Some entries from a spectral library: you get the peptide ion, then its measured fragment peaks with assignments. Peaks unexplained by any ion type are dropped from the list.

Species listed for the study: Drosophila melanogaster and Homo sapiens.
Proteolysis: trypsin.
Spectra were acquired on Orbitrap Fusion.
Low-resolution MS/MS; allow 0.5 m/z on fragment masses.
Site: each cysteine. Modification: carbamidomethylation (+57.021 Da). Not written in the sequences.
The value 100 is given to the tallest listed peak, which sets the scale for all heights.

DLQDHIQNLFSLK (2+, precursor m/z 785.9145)
120.0 | 93 <imm F>
129.1 | 74 <y1-H2O>
147.1 | 98 <y1>
201.1 | 65 <a2>
229.1 | 43 <b2>
260.1 | 53 <y2>
329.2 | 33 <a3 or y3-H2O>
347.2 | 65 <y3>
494.2 | 49 <y4>
539.3 | 28 <b9^2>
550.3 | 59 <y9^2>
590.3 | 30 <y5-NH3>
607.4 | 53 <y5>
609.1 | 53 <b5>
671.8 | 40 <y11^2>
721.3 | 42 <y6>
722.3 | 58 <b6>
728.3 | 40 <y12^2>
777.1 | 100 <parent-H2O^2>
849.3 | 58 <y7>
962.4 | 75 <y8>
964.3 | 52 <b8>
1077.5 | 57 <b9>
1099.5 | 32 <y9>
Chance of being right: 99%

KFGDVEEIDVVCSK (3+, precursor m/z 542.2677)
120.1 | 15 <imm F>
147.1 | 19 <y1>
234.1 | 23 <y2>
394.2 | 57 <y3>
410.7 | 25 <y7^2>
448.2 | 16 <b4>
493.2 | 79 <y4>
494.1 | 17 <y4 M+1>
519.3 | 12 <a5>
547.2 | 31 <b5>
592.2 | 42 <y5>
593.2 | 13 <y5 M+1>
675.2 | 25 <y12^2>
676.2 | 45 <b6>
677.3 | 25 <b6 M+1>
707.3 | 100 <y6>
708.2 | 31 <y6 M+1>
805.3 | 81 <b7>
806.2 | 27 <b7 M+1>
820.4 | 48 <y7>
821.3 | 14 <y7 M+1>
1033.3 | 21 <b9>
Chance of being right: 99%

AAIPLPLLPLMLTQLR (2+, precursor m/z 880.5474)
175.1 | 2 <y1>
228.1 | 6 <a3>
256.1 | 7 <b3>
353.2 | 18 <b4>
438.2 | 4 <a5>
466.3 | 5 <b5>
486.3 | 8 <y8^2>
517.2 | 4 <y4>
534.3 | 13 <y9-H2O^2 or y9-NH3^2>
542.8 | 6 <y9^2>
630.3 | 4 <y5>
647.9 | 42 <y11^2>
676.3 | 4 <b7>
753.0 | 7 <y13^2>
761.4 | 5 <y6>
809.5 | 3 <y14^2>
858.5 | 4 <a9>
874.3 | 3 <y7>
954.4 | 3 <y8-NH3>
971.5 | 100 <y8>
972.4 | 31 <y8 M+1>
1084.5 | 13 <y9>
1085.5 | 6 <y9 M+1>
1197.6 | 3 <y10>
1294.6 | 33 <y11>
1295.6 | 17 <y11 M+1>
1504.8 | 5 <y13>
1505.8 | 3 <y13 M+1>
Chance of being right: 99%

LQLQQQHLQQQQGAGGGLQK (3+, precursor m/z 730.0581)
129.1 | 33 <y1-H2O>
147.1 | 24 <y1>
225.1 | 25 <b2-NH3>
242.1 | 91 <b2>
275.1 | 18 <y2>
355.2 | 23 <b3>
502.3 | 17 <y5>
559.2 | 34 <y6>
630.4 | 27 <y7>
687.3 | 57 <y8 or b11^2>
725.2 | 17 <y14^2>
780.4 | 18 <b13^2 or y15-H2O^2>
798.3 | 19 <y9-NH3>
815.3 | 15 <y9 or b14^2>
901.1 | 19 <b17^2>
917.5 | 17 <y17^2>
943.4 | 16 <y10>
974.1 | 100 <y18^2>
Chance of being right: 99%

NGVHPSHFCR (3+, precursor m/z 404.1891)
120.0 | 31 <imm F>
136.1 | 73 <b3^2>
155.0 | 22 <b2-NH3>
172.0 | 30 <b2>
175.1 | 77 <y1>
253.2 | 23 <b5^2>
310.1 | 55 <y4^2>
335.1 | 43 <y2>
353.9 | 80 <y5^2>
470.7 | 44 <y7^2>
482.1 | 100 <y3>
483.2 | 29 <y3 M+1>
619.1 | 24 <y4>
706.2 | 60 <y5>
707.2 | 31 <y5 M+1>
803.3 | 82 <y6>
804.2 | 34 <y6 M+1>
Chance of being right: 99%